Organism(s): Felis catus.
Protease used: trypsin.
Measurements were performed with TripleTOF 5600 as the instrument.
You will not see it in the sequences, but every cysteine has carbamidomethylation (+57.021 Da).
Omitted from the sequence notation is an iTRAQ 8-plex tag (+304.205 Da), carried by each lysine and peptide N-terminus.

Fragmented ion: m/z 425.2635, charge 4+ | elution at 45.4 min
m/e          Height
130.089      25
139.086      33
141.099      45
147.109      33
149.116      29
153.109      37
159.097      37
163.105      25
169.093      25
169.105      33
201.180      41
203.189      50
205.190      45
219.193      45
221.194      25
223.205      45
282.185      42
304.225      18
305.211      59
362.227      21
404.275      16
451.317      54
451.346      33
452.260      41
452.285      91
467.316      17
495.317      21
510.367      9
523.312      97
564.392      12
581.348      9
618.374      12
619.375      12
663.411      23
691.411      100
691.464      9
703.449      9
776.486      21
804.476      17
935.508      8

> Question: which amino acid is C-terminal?
The residue is lysine (K).

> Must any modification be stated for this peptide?
No, none to report.

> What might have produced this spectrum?
FAPAIMQALK (confidence 99%)

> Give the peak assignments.
  451.317 y1
  564.392 y2
  452.285 b1
  523.312 b2
  691.411 b4
  804.476 b5
  935.508 b6
  495.317 a2
  663.411 a4
  305.211 intact tag

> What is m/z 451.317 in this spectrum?
For m/z 451.317, the assignment is y1: the last residue (K), charge 1+.

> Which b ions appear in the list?
b1, b2, b4, b5 and b6.

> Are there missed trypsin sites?
None were missed.

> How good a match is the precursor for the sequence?
The mass error is +5.3 ppm, as the calculated m/z is 425.2613.